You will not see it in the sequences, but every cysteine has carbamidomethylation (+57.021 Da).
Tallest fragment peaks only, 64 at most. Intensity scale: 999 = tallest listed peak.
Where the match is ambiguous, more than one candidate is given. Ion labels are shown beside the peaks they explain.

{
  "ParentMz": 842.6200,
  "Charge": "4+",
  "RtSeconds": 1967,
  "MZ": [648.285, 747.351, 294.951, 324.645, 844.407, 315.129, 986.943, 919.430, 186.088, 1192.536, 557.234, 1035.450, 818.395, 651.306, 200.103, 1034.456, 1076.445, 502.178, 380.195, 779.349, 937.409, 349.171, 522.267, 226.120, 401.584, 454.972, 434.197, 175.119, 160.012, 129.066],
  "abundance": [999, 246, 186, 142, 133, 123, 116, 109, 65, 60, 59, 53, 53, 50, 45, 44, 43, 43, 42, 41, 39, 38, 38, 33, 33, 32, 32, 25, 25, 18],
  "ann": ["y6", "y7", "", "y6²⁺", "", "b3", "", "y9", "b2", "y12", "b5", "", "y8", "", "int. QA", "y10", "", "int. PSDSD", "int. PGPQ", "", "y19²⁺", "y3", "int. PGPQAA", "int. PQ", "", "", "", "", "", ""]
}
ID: NAEQNGPVDGQGDNPGPQAAEQGTDTAVPSDSDK as its M+1 isotope
Conf.: less likely
Also possible: NAEQNGPVDGQGDN(+0.98)PGPQAAEQGTDTAVPSDSDK - less likely; NAEQN(+0.98)GPVDGQGDNPGPQAAEQGTDTAVPSDSDK - less likely; NAEQNGPVDGQ(+0.98)GDNPGPQAAEQGTDTAVPSDSDK - less likely
Precursor neutral mass: 3366.451 Da (M+1 peak)

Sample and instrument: This one is from Homo sapiens. Proteins were cut into peptides with trypsin. Ions fragmented via HCD.